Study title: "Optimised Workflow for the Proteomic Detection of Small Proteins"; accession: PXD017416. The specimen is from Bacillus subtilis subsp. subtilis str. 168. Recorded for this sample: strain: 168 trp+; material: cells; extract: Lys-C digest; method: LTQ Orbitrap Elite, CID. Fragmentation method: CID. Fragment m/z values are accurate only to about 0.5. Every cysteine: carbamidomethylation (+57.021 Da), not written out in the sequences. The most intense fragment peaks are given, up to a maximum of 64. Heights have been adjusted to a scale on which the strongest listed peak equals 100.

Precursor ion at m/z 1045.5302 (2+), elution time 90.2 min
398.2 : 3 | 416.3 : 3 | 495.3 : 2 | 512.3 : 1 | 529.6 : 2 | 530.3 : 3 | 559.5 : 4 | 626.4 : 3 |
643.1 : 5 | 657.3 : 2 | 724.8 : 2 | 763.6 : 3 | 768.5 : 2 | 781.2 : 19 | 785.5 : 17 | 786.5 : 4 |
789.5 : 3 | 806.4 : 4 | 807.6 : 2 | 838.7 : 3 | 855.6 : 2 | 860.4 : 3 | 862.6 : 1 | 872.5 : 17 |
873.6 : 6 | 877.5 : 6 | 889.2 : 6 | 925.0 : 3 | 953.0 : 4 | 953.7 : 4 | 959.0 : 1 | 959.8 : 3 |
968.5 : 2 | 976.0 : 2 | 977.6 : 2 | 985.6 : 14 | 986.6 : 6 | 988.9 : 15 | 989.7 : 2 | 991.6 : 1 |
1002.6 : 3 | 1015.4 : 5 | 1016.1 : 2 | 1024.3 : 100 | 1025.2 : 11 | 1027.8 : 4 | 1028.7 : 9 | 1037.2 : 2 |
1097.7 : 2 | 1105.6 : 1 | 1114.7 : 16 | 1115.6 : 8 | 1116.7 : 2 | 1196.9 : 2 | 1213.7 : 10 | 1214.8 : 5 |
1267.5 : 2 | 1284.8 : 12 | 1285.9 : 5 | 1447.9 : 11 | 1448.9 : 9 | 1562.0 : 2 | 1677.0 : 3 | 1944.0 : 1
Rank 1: [+43.0058]-AAGATDIYAVELSPERQQK (confidence 80%); alternatively something unlisted (confidence 20%)
Neutral mass: 2089.046 Da
What each peak is: {"b6": 530.3, "y4": 559.5, "b7-NH3": 626.4, "y11++": 643.1, "y6-NH3": 768.5, "y13++": 781.2, "y6": 785.5, "y6 M+1": 786.5, "b8-NH3": 789.5, "b8": 806.4, "b8 M+1": 807.6, "y14++": 838.7, "y7-NH3": 855.6, "b9-NH3": 860.4, "y7": 872.5, "y7 M+1": 873.6, "b9": 877.5, "y15++": 889.2, "y17++": 953.0, "y8": 985.6, "y8 M+1": 986.6, "y18++": 988.9, "b11": 1105.6, "y9": 1114.7, "y9 M+1": 1115.6, "y10": 1213.7, "y10 M+1": 1214.8, "y11": 1284.8, "y11 M+1": 1285.9, "y12": 1447.9, "y12 M+1": 1448.9, "b18": 1944.0}